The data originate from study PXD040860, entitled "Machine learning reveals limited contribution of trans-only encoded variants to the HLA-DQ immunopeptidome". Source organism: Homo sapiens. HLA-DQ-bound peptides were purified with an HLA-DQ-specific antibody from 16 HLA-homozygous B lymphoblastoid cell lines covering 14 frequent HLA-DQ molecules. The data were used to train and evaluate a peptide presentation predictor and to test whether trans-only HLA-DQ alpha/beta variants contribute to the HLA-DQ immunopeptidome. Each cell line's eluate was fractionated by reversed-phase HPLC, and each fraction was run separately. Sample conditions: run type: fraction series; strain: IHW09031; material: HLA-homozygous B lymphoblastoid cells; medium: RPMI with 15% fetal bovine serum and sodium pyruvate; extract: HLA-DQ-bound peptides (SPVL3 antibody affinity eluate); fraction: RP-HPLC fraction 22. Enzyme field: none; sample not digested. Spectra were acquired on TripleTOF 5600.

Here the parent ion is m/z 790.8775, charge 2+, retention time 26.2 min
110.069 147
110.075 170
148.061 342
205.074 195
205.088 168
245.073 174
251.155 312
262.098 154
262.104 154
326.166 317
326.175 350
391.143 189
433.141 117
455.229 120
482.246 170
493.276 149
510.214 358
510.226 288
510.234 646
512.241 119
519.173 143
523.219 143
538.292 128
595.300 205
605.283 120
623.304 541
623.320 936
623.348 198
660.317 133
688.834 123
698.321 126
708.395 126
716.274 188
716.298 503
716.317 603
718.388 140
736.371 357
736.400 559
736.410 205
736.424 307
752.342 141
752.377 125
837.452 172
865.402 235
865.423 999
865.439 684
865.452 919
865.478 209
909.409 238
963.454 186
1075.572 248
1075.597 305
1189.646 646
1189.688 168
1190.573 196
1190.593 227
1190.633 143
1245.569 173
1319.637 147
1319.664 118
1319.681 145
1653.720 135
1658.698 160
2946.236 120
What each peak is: 148.061 y1; 262.104 y3; 391.143 y4; 716.317 y7; 510.234 b5; 623.320 b6; 736.400 b7; 865.439 b8; 1075.572 b10; 538.292 b10++; 1190.593 b11; 1319.637 b12; 660.317 b12++; 688.834 b13++; 1190.573 y11-H2O; 718.388 b7-H2O; 493.276 int. HLIE; 110.069 imm. H
Best match: GSDLHLIEPLDEGGE
Certainty: very strong
Chemical formula: C67H105N17O27
Theoretical neutral mass: 1579.7366 Da
Bonds covered: 9 of 14
Protein match: Disintegrin and metalloproteinase domain-containing protein 8 (ADAM8, P78325)
Taxon: Homo sapiens
Order taken from the database: G1-H5, P9-L10